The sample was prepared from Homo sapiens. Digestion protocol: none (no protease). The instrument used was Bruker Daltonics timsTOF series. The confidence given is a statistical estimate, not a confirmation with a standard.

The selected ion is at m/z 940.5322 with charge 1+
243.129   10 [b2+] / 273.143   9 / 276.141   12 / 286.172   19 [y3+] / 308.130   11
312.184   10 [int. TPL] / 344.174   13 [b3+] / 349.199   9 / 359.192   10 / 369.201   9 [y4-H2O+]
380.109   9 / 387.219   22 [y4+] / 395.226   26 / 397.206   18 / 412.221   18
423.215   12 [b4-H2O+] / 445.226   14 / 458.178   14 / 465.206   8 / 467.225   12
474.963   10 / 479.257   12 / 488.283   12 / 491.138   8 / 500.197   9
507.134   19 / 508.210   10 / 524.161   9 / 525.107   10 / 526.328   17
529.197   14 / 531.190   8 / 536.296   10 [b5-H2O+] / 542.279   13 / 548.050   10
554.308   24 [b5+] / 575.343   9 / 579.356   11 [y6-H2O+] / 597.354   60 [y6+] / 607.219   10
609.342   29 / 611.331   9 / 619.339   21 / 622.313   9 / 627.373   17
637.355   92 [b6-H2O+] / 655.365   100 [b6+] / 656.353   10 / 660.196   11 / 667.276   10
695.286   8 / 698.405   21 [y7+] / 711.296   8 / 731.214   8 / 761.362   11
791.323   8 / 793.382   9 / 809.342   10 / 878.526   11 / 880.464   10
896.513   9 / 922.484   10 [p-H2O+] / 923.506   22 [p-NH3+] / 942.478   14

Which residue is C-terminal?
Residue: leucine or isoleucine (L/I).

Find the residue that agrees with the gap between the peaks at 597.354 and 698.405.
A gap of 101.051 fits threonine (T), residue mass 101.048.

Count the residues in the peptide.
It has 9 residues.

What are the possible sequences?
* LETPLTPGL (confidence 0.99)

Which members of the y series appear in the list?
y3, y4, y6 and y7.